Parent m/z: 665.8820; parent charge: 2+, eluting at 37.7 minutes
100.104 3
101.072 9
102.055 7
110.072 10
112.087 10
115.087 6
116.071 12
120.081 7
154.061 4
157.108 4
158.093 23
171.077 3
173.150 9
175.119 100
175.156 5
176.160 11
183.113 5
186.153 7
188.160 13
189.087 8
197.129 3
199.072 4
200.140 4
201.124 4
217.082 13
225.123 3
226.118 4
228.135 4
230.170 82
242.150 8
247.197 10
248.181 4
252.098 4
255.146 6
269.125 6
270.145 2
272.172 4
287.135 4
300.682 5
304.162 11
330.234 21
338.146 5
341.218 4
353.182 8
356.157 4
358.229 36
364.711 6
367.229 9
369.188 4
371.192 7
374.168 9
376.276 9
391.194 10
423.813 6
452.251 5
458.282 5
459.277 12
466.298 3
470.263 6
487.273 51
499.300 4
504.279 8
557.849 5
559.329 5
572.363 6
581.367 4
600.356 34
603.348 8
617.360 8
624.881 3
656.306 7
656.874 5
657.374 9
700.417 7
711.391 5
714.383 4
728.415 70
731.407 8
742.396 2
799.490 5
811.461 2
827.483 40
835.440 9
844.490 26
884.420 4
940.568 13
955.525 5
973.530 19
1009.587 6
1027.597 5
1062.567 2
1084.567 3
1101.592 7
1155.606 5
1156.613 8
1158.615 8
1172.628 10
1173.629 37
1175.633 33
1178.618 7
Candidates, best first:
1. (+229.16)-QELQVLSER (confident, 99%)
Mods: a TMT 6/10/11-plex tag on the N-terminus; Molecular formula: C54[13C]4H100N15[15N]O19; Calculated monoisotopic mass: 1329.7455 Da; Share of listed intensity explained: 67%; Backbone bonds with an ion: 8 of 8; Precursor neutral mass: 1329.749 Da
Assigned peaks: immonium Q = 101.072, immonium E = 102.055, immonium R-17 = 112.087, y1-18 = 157.108, y1-17 = 158.093, y1 = 175.119, internal-LS-18 = 183.113, internal-SE-28 = 189.087, internal-SE-18 = 199.072, internal-QV-28 = 200.140, internal-LS = 201.124, internal-SE = 217.082, internal-QV = 228.135, tag ion = 230.170, internal-LQ = 242.150, y2-17 = 287.135, y2 = 304.162, a1 = 330.234, internal-LQV = 341.218, internal-ELQ-18 = 353.182, b1 = 358.229, internal-ELQ = 371.192, y3-17 = 374.168, y3 = 391.194, a2 = 459.277, internal-ELQV = 470.263, b2 = 487.273, y4 = 504.279, a3 = 572.363, b3 = 600.356, y5 = 603.348, precursor-18(2+) = 656.874, precursor-17(2+) = 657.374, a4 = 700.417, b4-17 = 711.391, y6-17 = 714.383, b4 = 728.415, y6 = 731.407, a5 = 799.490, b5 = 827.483, y7 = 844.490, b6 = 940.568, y8-18 = 955.525, y8 = 973.530, b7-18 = 1009.587, b7 = 1027.597

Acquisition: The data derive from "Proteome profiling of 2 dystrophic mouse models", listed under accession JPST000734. Origin (species): Mus musculus. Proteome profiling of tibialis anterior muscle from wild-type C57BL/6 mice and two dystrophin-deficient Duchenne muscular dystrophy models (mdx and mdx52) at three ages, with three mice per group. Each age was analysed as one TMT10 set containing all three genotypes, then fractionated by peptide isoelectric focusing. Recorded for this sample: strain: C57BL/6 background; material: tibialis anterior muscle; health: mixed: healthy and Duchenne muscular dystrophy models; multiplexed genotypes: wild type, mdx, mdx52 (3 mice each); fraction: IEF fraction 47. Proteins were proteolysed with trypsin. MS instrument: Q Exactive | fragmentation: HCD.